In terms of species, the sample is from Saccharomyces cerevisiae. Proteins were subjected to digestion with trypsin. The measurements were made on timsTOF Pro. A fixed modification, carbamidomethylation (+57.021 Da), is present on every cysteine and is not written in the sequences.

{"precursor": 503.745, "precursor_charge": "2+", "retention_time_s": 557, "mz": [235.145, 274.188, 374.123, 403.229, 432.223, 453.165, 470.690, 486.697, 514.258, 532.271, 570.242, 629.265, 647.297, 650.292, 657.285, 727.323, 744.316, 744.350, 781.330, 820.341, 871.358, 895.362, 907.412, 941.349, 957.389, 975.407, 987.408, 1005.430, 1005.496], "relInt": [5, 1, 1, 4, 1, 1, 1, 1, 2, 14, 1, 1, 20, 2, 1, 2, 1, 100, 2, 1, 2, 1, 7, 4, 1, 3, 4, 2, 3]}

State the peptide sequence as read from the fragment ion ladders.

For precursor m/z 503.745 and charge 2+: neutral mass 1005.475 Da.

Here is the y series, read from the C-terminus and starting from water plus a proton (19.018):
y2 274.188: +255.170 = a gap, perhaps R + V
y3 403.229: +129.041 = E
y4 532.271: +129.042 = E
y5 647.297: +115.026 = D
y6 744.350: +97.053 = P
y7 907.412: +163.062 = Y
How far from the last y ion to MH+? 99.07 = V

What the steps support is VYPDEE[255.170]; they leave the rest open.

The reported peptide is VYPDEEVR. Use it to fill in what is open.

Gap 255.170 -> VR (255.170)
Peptide mass: 1005.477 Da (calculated).

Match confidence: 99%
Ions assigned: 744.350 -> y6, 647.297 -> y5, 532.271 -> y4, 907.412 -> y7, 235.145 -> a2, 403.229 -> y3, 514.258 -> y4-H2O, 727.323 -> y6-NH3, 274.188 -> y2, 570.242 -> PDEEV internal